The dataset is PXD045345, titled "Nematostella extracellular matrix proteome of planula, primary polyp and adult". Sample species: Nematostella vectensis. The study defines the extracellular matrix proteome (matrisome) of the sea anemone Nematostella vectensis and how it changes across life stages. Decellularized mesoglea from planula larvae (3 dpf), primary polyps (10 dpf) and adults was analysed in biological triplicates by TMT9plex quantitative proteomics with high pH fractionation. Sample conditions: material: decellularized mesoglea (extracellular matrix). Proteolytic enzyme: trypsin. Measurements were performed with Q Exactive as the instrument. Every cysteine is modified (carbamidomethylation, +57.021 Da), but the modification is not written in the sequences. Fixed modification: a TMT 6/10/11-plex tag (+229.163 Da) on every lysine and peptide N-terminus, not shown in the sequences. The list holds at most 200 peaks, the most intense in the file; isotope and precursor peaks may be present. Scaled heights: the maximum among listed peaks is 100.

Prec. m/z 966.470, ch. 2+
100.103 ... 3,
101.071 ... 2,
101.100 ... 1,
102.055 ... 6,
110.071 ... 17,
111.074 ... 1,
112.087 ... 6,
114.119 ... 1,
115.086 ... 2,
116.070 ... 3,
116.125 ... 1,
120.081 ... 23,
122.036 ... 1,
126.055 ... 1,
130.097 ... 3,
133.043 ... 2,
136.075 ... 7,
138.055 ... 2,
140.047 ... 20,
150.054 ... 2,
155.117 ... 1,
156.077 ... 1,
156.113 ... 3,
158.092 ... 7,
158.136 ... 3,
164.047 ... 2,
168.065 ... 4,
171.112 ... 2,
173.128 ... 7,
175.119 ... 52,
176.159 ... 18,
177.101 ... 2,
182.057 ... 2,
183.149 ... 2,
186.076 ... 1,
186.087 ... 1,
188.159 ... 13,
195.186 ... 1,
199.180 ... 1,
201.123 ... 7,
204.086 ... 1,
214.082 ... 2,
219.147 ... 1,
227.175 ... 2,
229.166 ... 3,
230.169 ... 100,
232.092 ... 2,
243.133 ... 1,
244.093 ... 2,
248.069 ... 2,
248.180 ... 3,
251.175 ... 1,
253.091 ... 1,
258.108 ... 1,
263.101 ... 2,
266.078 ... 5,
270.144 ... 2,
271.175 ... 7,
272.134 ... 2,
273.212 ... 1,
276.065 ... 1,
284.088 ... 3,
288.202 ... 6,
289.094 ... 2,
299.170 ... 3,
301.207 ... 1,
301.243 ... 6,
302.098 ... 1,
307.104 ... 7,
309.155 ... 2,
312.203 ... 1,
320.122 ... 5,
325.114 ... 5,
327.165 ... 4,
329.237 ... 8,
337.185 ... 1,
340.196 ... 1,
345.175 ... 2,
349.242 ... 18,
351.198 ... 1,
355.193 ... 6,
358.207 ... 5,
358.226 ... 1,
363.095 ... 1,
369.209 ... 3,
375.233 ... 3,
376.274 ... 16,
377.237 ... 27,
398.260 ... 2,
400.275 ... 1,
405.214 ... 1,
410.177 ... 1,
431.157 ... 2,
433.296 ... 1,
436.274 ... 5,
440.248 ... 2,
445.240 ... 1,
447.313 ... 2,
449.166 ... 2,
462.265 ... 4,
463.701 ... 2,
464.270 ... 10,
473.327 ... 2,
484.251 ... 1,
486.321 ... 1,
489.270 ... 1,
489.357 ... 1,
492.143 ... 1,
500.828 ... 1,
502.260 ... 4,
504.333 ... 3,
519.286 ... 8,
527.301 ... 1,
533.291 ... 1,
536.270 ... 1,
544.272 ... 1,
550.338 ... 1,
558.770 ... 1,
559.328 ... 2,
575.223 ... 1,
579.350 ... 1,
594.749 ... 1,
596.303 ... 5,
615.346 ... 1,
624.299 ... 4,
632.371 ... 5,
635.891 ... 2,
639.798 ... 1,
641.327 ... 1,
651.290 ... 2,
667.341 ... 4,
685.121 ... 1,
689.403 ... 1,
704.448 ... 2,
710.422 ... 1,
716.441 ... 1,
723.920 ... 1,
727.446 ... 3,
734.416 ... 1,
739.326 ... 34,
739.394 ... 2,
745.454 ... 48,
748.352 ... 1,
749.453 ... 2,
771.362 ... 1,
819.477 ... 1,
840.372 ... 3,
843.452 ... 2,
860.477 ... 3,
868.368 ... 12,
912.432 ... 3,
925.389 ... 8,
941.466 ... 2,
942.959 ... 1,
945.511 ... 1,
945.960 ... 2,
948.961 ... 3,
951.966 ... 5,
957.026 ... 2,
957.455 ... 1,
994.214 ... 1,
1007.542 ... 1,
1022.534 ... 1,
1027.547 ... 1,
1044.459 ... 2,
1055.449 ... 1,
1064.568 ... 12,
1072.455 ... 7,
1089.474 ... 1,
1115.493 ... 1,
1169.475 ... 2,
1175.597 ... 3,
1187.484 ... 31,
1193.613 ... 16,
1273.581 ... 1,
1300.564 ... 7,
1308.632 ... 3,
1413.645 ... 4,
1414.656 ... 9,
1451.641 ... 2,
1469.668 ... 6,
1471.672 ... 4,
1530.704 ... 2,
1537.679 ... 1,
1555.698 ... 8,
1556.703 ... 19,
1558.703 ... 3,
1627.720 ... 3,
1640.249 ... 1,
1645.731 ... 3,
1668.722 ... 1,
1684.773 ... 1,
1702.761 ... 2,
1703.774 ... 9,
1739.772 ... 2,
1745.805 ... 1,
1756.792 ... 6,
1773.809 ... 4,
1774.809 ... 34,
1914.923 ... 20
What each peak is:
m/z 175.12: y1+ +R
m/z 288.20: y2+ +L
m/z 375.23: y3+ +S
m/z 462.27: y4+ +S
m/z 519.29: y5+ +G
m/z 632.37: y6+ +L
m/z 745.45: y7+ +L
m/z 860.48: y8+ +D
m/z 1007.54: y9+ +F
m/z 1064.57: y10+ +G
m/z 1193.61: y11+ +E
m/z 1308.63: y12+ +D
m/z 1555.70: y14+ +SC
m/z 377.24: b1+ +F
m/z 464.27: b2+ +S
m/z 624.30: b3+ +C
m/z 739.33: b4+ +D
m/z 868.37: b5+ +E
m/z 925.39: b6+ +G
m/z 1072.46: b7+ +F
m/z 1187.48: b8+ +D
m/z 1300.56: b9+ +L
m/z 1413.65: b10+ +L
m/z 158.09: y1-NH3+
m/z 271.18: y2-NH3+
m/z 358.21: y3-NH3+
m/z 445.24: y4-NH3+
m/z 502.26: y5-NH3+
m/z 615.35: y6-NH3+
m/z 727.45: y7-H2O+
m/z 843.45: y8-NH3+
m/z 1175.60: y11-H2O+
m/z 1451.64: y13-NH3+
m/z 1537.68: y14-H2O+
m/z 1169.48: b8-H2O+
m/z 349.24: a1+
m/z 436.27: a2+
m/z 596.30: a3+
m/z 840.37: a5+
m/z 1044.46: a7+
m/z 957.46: precursor-H2O++
m/z 171.11: int. LG
m/z 173.13: int. SL-CO
m/z 199.18: int. LL-CO
m/z 201.12: int. SL
m/z 214.08: int. GSS-H2O
m/z 227.18: int. LL
m/z 232.09: int. GSS
m/z 248.07: int. SC
m/z 263.10: int. FD
m/z 276.07: int. CD
m/z 284.09: int. DEG-H2O
m/z 302.10: int. DEG
m/z 320.12: int. GFD
m/z 345.18: int. LGSS
m/z 363.10: int. SCD
m/z 449.17: int. DEGF
m/z 489.27: int. FDLL
m/z 102.06: imm(E)
m/z 112.09: imm(R-NH3)
m/z 120.08: imm(F)
m/z 133.04: imm(C(cam))
m/z 230.17: intact tag
Sequence: FSCDEGFDLLGSSLR
Confidence: almost certain
Close rivals: n/a
Elemental formula: C81[13C]4H131N20[15N]O28S
Backbone bonds with an ion: 14 of 14
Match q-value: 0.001
Protein: Sushi domain-containing protein (NEMVEDRAFT_v1g119506, A7SIF9)
Position in protein: 640-654
Residues the ladder does not order: none